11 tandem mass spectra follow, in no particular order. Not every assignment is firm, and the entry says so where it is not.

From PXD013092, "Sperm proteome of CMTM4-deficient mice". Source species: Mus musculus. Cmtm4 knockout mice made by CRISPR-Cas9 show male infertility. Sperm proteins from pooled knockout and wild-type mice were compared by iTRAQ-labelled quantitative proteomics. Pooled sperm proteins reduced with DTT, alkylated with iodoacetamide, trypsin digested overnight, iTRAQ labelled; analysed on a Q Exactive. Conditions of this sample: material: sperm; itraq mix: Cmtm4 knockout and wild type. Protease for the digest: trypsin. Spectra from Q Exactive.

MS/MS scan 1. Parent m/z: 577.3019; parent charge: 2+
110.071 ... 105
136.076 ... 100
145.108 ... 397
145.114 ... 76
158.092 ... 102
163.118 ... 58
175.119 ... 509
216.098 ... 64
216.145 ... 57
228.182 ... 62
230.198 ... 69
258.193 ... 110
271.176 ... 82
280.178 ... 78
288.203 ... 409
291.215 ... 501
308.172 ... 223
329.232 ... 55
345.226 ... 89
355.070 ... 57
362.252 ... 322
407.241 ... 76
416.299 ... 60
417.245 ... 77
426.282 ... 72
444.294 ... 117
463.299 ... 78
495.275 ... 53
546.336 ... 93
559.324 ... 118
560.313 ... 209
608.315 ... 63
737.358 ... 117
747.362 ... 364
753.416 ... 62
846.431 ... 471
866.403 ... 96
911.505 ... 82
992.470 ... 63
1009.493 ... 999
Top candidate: (itraq4)-AQTYELER [very low]; (itraq4)-AQTYEELR [very low]
The order of two neighbouring residues is in doubt.
Ion assignments under the best match:
y1: 175.119
y3: 417.245
b1: 216.145
b4: 608.315
b5: 737.358
y1-NH3: 158.092
imm Y: 136.076
cleaved tag: 145.108

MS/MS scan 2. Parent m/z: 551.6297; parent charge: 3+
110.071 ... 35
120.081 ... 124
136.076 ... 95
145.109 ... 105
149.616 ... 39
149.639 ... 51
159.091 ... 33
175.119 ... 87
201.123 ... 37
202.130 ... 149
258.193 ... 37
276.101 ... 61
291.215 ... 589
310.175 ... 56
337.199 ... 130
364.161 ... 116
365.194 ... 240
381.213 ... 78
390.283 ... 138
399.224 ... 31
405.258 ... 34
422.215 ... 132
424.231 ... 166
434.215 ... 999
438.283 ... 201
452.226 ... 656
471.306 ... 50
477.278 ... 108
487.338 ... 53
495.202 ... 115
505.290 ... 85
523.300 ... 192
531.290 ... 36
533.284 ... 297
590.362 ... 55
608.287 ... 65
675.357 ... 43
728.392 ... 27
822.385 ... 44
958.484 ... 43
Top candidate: no peptide assigned

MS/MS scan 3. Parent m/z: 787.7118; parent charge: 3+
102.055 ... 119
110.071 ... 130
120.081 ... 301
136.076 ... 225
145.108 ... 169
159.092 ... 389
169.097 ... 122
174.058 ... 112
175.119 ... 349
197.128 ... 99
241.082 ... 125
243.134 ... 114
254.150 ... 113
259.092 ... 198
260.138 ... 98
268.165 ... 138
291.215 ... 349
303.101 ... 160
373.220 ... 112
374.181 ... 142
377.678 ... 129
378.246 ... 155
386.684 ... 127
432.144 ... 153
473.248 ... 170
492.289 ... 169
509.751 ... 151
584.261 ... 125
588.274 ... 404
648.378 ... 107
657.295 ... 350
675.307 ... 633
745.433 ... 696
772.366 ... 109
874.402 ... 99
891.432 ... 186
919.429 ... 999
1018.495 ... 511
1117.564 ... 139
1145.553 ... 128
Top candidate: (ac)-MEELDC(cam)EPAVTWIPGVNSK(itraq4) [fairly high]
Mods: acetylation on the N-terminus, carbamidomethylation on C6 and an iTRAQ 4-plex tag on K19; Residues whose order the peaks leave open: L4-I13, G15-V16
Ion assignments:
y1: 291.215
y2: 378.246
y3: 492.289
y5: 648.378
y6: 745.433
y6++: 373.220
b1: 174.058
b2: 303.101
b3: 432.144
int PGV: 254.150
int PAV: 268.165
imm E: 102.055
imm W: 159.092
cleaved tag: 145.108

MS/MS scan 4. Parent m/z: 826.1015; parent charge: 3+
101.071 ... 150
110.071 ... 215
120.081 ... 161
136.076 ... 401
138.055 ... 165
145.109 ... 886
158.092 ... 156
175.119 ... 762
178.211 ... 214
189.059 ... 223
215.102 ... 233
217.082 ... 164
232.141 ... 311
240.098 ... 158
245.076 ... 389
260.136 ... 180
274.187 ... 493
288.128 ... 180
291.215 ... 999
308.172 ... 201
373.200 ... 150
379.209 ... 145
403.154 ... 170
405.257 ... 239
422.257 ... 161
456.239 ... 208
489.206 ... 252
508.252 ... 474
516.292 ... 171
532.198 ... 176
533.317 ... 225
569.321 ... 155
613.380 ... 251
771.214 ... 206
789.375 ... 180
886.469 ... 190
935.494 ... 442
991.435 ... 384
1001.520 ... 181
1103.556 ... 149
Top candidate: unknown

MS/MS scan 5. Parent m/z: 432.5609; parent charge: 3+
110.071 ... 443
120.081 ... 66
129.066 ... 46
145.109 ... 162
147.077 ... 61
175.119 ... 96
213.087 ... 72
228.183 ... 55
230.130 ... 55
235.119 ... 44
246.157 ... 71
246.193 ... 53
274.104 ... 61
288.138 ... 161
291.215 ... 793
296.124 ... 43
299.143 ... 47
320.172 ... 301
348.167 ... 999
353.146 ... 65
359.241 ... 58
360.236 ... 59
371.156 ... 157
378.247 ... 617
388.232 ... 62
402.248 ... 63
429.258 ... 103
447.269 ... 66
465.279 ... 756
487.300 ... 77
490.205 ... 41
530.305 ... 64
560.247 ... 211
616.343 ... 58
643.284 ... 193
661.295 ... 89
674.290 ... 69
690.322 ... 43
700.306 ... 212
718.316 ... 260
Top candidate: unknown

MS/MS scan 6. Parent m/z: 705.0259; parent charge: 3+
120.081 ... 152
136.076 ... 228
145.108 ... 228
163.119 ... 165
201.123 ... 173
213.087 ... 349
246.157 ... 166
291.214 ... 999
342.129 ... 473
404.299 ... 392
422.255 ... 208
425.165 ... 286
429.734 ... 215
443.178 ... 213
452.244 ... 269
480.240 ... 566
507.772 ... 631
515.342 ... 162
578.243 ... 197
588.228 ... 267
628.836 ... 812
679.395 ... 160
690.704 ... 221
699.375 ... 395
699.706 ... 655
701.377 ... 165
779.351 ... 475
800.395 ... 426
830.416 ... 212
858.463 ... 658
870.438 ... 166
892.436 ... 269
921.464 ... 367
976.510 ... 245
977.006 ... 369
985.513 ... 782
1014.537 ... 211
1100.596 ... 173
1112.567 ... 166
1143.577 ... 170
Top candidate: unknown

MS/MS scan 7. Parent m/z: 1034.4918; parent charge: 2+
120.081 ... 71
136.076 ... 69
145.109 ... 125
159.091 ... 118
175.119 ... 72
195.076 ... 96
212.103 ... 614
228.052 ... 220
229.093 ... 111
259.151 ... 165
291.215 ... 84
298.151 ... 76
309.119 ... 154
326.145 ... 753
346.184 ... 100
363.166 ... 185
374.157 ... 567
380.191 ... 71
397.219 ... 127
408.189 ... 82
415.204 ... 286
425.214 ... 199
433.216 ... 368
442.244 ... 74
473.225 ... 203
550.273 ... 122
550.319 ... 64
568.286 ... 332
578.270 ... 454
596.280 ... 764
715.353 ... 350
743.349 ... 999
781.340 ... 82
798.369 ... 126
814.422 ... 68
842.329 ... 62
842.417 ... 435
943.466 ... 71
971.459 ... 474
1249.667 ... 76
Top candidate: no confident match

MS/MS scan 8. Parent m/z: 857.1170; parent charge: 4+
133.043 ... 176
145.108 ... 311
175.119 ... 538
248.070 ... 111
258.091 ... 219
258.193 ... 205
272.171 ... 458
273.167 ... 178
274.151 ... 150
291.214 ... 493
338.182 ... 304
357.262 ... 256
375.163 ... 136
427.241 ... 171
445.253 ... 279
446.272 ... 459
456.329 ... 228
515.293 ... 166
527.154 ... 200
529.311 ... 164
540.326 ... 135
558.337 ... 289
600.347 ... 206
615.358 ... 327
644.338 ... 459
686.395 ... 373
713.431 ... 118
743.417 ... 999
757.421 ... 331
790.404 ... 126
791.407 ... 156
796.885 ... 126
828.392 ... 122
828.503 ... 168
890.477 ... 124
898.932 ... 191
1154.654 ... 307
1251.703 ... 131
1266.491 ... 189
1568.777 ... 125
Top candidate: not identified

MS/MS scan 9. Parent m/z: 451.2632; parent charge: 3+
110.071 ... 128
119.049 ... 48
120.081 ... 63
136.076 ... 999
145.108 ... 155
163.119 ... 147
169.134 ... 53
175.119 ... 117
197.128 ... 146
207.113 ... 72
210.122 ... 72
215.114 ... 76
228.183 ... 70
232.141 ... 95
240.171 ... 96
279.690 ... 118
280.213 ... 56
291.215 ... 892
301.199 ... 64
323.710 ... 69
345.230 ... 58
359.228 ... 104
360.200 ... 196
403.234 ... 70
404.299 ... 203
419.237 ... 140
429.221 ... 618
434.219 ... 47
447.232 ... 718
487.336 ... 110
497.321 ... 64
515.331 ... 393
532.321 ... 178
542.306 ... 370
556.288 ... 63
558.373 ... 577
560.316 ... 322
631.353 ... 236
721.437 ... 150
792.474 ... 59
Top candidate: unassigned

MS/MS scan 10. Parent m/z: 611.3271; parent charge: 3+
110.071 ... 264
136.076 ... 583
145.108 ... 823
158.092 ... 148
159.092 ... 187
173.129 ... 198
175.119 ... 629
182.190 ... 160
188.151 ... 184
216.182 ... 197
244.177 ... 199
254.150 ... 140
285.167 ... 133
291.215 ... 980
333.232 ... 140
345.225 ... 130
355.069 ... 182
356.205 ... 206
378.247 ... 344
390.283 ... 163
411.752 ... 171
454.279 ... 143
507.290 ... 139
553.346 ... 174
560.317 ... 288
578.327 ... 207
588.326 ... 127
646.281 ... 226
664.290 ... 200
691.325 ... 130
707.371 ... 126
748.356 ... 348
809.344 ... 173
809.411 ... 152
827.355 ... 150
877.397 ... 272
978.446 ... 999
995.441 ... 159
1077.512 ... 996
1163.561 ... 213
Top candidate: unassigned

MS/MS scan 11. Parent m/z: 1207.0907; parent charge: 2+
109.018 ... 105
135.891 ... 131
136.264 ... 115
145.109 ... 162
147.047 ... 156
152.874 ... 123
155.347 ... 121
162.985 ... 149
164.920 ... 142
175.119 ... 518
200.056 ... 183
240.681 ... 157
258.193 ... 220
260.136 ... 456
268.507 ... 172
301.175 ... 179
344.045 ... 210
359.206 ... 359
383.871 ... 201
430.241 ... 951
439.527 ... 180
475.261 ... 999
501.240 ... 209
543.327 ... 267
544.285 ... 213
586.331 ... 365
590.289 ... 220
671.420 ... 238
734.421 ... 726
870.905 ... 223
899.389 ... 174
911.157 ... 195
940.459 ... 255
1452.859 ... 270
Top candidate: no reliable match